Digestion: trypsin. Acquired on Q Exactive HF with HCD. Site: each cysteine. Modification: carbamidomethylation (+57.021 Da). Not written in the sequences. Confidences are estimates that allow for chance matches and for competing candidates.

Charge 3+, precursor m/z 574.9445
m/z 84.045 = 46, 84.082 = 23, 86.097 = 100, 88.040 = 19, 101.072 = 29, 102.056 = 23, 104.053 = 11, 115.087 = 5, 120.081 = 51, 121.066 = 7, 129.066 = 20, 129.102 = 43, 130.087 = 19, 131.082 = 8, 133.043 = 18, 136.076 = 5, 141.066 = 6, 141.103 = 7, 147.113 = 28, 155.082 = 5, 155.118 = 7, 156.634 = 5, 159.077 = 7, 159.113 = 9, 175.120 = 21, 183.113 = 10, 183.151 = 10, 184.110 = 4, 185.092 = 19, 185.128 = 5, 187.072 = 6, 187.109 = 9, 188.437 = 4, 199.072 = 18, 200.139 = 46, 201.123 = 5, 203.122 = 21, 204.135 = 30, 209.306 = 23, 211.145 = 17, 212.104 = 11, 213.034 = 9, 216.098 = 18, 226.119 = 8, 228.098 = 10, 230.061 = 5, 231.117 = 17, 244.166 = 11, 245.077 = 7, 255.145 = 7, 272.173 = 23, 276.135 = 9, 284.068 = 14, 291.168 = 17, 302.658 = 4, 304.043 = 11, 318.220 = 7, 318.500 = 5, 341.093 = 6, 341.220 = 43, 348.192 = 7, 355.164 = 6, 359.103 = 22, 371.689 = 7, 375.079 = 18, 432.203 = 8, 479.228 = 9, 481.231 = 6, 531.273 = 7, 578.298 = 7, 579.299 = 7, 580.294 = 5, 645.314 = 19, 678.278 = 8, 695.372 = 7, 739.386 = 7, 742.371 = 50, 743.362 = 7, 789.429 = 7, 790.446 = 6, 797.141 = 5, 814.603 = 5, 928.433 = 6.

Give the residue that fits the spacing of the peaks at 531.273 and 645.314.
Here the gap is 114.041, a match for asparagine (N) with its residue mass of 114.043.

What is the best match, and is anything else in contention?
ASSVTTFTGEPNVCPR (0.99)

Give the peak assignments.
84.045 -> Imm-E-H2O, 102.056 -> Imm-E, 120.081 -> Imm-F, 131.082 -> a2, 133.043 -> Imm-C(cam), 141.066 -> b2-H2O, 159.077 -> b2, 175.120 -> y1, 228.098 -> b3-H2O, 255.145 -> y2-NH3, 272.173 -> y2, 371.689 -> y6++, 432.203 -> y3, 531.273 -> y4, 645.314 -> y5, 742.371 -> y6, 928.433 -> y8

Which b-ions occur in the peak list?
b2.

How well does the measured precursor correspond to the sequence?
We calculate m/z 574.9420, so the error is +4.3 ppm.